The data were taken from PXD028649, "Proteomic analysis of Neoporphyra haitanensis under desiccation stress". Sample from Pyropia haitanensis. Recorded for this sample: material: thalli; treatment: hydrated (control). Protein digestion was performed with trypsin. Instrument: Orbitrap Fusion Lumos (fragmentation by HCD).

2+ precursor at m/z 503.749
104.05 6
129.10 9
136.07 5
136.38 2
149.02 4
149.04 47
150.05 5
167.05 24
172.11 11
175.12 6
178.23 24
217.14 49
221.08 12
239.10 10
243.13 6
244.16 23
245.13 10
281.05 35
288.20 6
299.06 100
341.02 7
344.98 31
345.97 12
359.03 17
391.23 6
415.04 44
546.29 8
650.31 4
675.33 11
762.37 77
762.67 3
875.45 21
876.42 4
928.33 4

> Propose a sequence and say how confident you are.
  MLSEEELR - 99%

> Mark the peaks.
immonium M 104.05
y1 175.12
a2 217.14
b2 245.13
y2 288.20
y4 546.29
y5 675.33
y6 762.37
y7 875.45